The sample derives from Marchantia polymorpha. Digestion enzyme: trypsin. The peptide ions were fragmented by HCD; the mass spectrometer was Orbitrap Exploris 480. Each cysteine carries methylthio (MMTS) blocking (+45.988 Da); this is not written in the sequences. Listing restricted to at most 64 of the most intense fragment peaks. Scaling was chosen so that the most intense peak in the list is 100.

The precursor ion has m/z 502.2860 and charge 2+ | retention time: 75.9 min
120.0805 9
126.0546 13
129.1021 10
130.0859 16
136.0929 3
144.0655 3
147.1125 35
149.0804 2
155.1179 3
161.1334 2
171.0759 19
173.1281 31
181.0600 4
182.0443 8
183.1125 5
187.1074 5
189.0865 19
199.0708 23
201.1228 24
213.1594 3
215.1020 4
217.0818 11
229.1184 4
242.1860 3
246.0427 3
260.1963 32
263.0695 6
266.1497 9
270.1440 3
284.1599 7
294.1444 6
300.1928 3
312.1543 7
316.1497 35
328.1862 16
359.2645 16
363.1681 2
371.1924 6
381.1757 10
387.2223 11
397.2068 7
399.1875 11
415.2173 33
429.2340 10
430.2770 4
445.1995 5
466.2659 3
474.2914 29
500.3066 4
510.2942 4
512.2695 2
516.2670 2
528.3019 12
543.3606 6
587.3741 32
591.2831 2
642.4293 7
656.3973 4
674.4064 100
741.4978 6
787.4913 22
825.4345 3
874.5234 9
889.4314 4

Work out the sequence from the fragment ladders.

The 2+ precursor at m/z 502.2860 corresponds to a neutral mass of 1002.557 Da.

y ions in order from the C-terminus, measured from water plus a proton (19.018):
y1 147.1125: +128.0947 = K
y2 260.1963: +113.0838 = L/I
y3 359.2645: +99.0682 = V
y4 474.2914: +115.0269 = D
y5 587.3741: +113.0827 = L/I
y6 674.4064: +87.0323 = S
y7 787.4913: +113.0849 = L/I
y8 874.5234: +87.0321 = S
Mass difference, last y ion to MH+: 129.04 = E

The matching peptide is ESLSLDVIK; 1002.560 Da is its calculated mass. The ladders do not distinguish L from I.

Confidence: 0.99
Peak annotations:
mz,ion
674.4064,y6
147.1125,y1
316.1497,int. SLD
415.2173,int. SLDV
260.1963,y2
587.3741,y5
173.1281,int. SL-28
474.2914,y4
201.1228,int. SL
199.0708,b2-18
787.4913,y7
189.0865,a2
130.0859,y1-17
328.1862,int. LDV
359.2645,y3
399.1875,b4-18
217.0818,b2
129.1021,y1-18
429.2340,int. LSLD
874.5234,y8
312.1543,b3-18
187.1074,int. DV-28
183.1125,int. SL-18
229.1184,int. LD
656.3973,y6-18
215.1020,int. DV
213.1594,int. VI
242.1860,y2-18
512.2695,b5-18